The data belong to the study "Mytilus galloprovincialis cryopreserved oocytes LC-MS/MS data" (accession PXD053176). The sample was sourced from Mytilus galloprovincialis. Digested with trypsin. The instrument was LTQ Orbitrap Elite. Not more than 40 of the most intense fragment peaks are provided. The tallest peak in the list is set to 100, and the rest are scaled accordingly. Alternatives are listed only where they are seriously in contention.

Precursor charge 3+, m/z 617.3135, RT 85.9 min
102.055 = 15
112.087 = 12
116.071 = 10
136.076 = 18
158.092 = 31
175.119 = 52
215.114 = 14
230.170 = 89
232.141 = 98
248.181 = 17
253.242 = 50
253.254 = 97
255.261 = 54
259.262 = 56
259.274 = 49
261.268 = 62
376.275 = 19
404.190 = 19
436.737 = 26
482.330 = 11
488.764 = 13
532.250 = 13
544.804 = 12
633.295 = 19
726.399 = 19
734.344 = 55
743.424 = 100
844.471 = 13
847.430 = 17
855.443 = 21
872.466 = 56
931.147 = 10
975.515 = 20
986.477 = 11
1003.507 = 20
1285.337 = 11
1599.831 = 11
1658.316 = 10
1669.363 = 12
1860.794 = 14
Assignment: (+229.16)-RLEDEMITTQGDGR (near certain)
PTMs: a TMT 6/10/11-plex tag on the N-terminus | Molecular formula: C72[13C]4H129N22[15N]O28S | Calculated monoisotopic mass: 1848.9203 Da | Bond coverage: 9 of 13 | Neutral mass: 1848.919 Da | Order not shown by the fragments: R1-D4, G11-D12
Assignments: E immonium at 102.055, R-17 immonium at 112.087, y1-17 at 158.092, y1 at 175.119, y2-17 at 215.114, tag ion at 230.170, y2 at 232.141, y4 at 404.190, b5^2+ at 436.737, b2-17 at 482.330, y5 at 532.250, y6 at 633.295, b4-17 at 726.399, y7 at 734.344, b4 at 743.424, a5 at 844.471, y8 at 847.430, b5-17 at 855.443, b5 at 872.466, a6 at 975.515, b6-17 at 986.477, b6 at 1003.507